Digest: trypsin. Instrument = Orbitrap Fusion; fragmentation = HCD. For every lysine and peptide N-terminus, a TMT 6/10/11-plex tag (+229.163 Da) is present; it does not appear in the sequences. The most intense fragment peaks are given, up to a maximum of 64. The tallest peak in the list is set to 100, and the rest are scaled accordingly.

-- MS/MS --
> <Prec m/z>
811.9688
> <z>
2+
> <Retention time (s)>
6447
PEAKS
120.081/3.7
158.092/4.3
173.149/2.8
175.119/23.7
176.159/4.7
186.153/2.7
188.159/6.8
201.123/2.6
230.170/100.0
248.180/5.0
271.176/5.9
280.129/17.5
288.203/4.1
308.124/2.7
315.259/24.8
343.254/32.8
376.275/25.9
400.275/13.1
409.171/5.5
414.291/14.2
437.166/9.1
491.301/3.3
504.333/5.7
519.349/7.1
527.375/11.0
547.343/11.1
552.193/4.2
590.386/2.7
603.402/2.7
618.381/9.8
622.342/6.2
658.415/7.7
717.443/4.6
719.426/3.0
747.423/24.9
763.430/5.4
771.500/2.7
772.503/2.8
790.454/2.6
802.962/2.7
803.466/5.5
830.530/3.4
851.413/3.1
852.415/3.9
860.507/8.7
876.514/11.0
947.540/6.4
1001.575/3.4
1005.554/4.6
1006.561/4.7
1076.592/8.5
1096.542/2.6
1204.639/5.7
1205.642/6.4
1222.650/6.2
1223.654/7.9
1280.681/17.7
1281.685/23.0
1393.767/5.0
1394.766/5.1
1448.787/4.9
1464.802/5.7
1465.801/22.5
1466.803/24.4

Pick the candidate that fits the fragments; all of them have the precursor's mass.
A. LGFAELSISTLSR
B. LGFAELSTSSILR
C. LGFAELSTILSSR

B, i.e. LGFAELSTSSILR.

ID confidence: 99%
Peaks accounted for: imm(F) = 120.08, y1-NH3+ = 158.09, y1+ = 175.12, internal LS = 201.12, whole tag = 230.17, y2-NH3+ = 271.18, y2+ = 288.20, a1+ = 315.26, b1+ = 343.25, b2+ = 400.28, a3+ = 519.35, b3+ = 547.34, a4+ = 590.39, b4+ = 618.38, a5+ = 719.43, b5+ = 747.42, y7+ = 763.43, p-H2O++ = 802.96, b6+ = 860.51, y8+ = 876.51, b7+ = 947.54, y9+ = 1005.55, y9+ iso1 = 1006.56, y10+ = 1076.59, b10-H2O+ = 1204.64, y11-H2O+ = 1205.64, b10+ = 1222.65, y11+ = 1223.65, y12+ = 1280.68, y12+ iso1 = 1281.69
Likely also present: LALMLNDMDK/2 at m/z 811.46, with y1+ = 376.28, b2+ = 414.29, y2+ = 491.30, b3+ = 527.38, y3+ = 622.34, b4+ = 658.42, b5+ = 771.50, y5+ = 851.41